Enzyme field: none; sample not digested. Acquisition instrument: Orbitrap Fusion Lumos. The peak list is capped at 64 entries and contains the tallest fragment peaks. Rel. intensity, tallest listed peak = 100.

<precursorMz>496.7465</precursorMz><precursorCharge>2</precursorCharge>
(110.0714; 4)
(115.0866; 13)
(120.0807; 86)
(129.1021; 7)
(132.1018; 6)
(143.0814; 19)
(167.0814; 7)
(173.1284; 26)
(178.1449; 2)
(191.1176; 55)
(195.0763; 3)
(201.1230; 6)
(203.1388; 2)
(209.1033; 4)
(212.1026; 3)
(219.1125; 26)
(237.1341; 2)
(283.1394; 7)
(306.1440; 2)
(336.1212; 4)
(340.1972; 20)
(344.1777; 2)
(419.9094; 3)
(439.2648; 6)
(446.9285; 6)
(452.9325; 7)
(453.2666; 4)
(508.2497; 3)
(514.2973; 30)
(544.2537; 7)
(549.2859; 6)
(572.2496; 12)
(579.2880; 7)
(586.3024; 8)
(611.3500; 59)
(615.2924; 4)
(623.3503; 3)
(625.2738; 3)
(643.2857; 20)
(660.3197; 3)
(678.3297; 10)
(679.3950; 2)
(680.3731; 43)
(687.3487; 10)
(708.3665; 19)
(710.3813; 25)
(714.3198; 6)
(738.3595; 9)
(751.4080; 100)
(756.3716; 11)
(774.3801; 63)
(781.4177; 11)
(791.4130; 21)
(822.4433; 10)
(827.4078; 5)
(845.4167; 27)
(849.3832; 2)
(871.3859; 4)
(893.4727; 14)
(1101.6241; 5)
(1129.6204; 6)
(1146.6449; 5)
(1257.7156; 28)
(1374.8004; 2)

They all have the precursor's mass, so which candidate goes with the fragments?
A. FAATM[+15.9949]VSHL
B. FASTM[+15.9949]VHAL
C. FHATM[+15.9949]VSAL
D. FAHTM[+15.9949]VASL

Candidate B, FASTM[+15.9949]VHAL.

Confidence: very strong
Annotated peaks:
132.1018: y1
203.1388: y2
340.1972: y3
439.2648: y4
586.3024: y5
687.3487: y6
344.1777: y6(2+)
774.3801: y7
845.4167: y8
219.1125: b2
306.1440: b3
623.3503: y6-CH4SO
710.3813: y7-CH4SO
756.3716: y7-H2O
781.4177: y8-CH4SO
827.4078: y8-H2O
191.1176: a2
336.1212: int. STM[+15.9949]
110.0714: imm. H
120.0807: imm. F